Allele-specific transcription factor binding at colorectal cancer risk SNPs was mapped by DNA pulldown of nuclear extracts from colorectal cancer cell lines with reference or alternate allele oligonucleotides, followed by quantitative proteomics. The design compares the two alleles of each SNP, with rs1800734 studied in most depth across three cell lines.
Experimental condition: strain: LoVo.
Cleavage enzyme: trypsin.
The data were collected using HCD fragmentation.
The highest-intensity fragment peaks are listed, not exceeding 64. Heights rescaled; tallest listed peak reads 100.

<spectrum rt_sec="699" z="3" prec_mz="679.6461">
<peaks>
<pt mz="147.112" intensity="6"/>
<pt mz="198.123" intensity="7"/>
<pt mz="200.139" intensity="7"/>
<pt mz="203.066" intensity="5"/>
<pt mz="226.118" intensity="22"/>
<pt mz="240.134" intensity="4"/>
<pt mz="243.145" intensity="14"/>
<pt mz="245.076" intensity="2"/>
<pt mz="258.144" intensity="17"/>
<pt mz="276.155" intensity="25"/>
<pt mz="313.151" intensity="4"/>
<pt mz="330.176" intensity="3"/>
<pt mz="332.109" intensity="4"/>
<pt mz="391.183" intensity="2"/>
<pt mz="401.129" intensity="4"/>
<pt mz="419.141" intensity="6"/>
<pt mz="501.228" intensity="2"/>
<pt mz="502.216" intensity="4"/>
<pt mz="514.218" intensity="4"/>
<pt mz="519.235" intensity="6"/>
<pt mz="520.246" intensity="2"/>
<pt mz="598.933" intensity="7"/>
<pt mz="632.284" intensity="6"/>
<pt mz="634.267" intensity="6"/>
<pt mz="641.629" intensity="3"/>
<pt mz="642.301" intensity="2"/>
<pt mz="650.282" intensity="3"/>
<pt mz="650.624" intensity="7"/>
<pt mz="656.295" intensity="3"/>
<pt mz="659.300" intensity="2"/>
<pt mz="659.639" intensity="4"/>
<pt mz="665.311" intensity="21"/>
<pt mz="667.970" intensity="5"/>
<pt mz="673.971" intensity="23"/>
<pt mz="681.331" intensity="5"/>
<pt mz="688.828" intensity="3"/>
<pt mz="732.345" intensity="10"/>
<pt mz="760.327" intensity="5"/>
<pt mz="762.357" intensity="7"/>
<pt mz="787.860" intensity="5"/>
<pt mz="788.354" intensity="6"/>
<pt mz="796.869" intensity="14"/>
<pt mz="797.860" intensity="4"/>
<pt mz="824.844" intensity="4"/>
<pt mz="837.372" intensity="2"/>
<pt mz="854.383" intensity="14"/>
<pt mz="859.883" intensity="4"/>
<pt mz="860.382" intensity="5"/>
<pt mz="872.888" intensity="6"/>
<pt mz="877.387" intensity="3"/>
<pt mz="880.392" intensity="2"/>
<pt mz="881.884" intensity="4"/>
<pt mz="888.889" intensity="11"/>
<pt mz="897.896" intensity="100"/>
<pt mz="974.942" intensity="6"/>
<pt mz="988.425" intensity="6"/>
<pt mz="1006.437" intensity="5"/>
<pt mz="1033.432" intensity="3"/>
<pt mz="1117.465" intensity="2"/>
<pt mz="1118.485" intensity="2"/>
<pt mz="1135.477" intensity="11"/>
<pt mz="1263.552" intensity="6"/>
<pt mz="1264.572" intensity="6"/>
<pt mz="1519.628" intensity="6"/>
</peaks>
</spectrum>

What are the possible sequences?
{"[Carbamyl]-AKSDESIKEEDKDQDEK": "98%"}

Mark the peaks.
897.896 (y15 2+); 276.155 (y2); 673.971 (parent-NH3 3+); 226.118 (b2-NH3); 258.144 (y2-H2O); 243.145 (b2); 854.383 (y14 2+); 796.869 (y13 2+); 888.889 (y15-H2O 2+); 1135.477 (y9); 732.345 (y12 2+); 598.933 (y15 3+); 762.357 (y6); 1263.552 (y10); 634.267 (y5); 632.284 (y10 2+); 988.425 (y8-H2O); 147.112 (y1); 872.888 (b15-NH3 2+); 788.354 (y13-NH3 2+); 419.141 (int SDES); 519.235 (y4); 787.860 (y13-H2O 2+); 1006.437 (y8); 203.066 (int SD); 502.216 (y4-NH3); 332.109 (int SDE); 313.151 (b3-NH3); 877.387 (y7); 688.828 (y11 2+); 641.629 (y16 3+); 330.176 (b3); 245.076 (int DE); 501.228 (y4-H2O); 1117.465 (y9-H2O); 391.183 (y3)